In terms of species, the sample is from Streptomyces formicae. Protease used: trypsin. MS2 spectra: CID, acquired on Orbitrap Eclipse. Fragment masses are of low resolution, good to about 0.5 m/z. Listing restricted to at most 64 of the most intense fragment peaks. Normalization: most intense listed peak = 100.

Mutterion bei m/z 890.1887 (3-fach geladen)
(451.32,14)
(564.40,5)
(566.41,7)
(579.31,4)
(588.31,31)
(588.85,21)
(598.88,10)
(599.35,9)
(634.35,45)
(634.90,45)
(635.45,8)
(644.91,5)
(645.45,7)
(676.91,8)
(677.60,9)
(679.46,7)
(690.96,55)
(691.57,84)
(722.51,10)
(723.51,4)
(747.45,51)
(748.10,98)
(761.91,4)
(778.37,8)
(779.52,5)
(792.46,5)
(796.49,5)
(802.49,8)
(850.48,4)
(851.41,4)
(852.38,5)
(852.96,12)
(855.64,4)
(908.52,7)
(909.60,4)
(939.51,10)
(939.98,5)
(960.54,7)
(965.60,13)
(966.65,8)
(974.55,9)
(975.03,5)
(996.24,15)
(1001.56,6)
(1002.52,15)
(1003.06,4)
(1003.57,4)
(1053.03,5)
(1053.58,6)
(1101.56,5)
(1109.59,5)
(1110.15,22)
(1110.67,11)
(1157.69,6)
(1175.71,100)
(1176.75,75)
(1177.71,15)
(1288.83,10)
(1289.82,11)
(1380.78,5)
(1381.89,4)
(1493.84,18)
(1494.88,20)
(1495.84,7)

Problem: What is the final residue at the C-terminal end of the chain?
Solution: Lysine (K).

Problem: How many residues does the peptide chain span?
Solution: The peptide has 21 residues.

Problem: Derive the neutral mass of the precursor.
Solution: The m/z less the proton mass (1.00728), all multiplied by 3, is 2667.544 Da.

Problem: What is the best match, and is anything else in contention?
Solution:
1. [TMTpro]-GHVAELGLDAIIPIGGEGTLK[TMTpro] (confidence 85%)
2. [TMTpro]-GHLADLGLDAIIPIGGEGTLK[TMTpro] (confidence 5%)
The evidence is split between these peptides.

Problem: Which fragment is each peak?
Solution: y1 at 451.32, y2 at 564.40, y9^2 at 588.31, b9^2 at 598.88, b10^2 at 634.35, y10^2 at 644.91, b11^2 at 690.96, y4 at 722.51, y4 M+1 at 723.51, b12^2 at 747.45, b14^2 at 852.96, y6 at 908.52, y7 at 965.60, y7 M+1 at 966.65, b18^2 at 1002.52, b19^2 at 1053.03, b20^2 at 1109.59, y9-18 at 1157.69, y9 at 1175.71, y9 M+1 at 1176.75, y10 at 1288.83, b11 at 1380.78, b11 M+1 at 1381.89, b12 at 1493.84, b12 M+1 at 1494.88